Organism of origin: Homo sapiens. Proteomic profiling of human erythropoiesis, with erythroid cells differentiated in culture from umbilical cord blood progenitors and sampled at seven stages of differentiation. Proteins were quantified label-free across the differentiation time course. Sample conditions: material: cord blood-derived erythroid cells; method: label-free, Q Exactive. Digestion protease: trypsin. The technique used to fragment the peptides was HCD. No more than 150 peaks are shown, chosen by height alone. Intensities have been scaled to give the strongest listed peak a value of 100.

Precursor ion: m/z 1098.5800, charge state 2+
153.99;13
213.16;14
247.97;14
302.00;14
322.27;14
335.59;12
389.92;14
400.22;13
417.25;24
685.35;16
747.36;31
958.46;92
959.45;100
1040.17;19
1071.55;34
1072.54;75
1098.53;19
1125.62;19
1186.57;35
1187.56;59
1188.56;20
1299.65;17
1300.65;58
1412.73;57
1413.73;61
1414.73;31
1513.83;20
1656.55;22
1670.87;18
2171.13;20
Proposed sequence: LVGQ(deam)GASAVLLDLPNSGGEAQAK [0.55]; or LVGQGASAVLLDLPN(deam)SGGEAQAK [0.30]
Observed mass: 2195.145 Da
Ions assigned, assuming the first: 958.46: y10 | 1413.73: y14 13C | 1412.73: y14 | 1186.57: y12 | 1071.55: y11 | 1414.73: y14 13C2 | 747.36: y8 | 417.25: y4 | 1125.62: b12 | 1299.65: y13 | 685.35: b8 | 213.16: b2 | 400.22: y4-NH3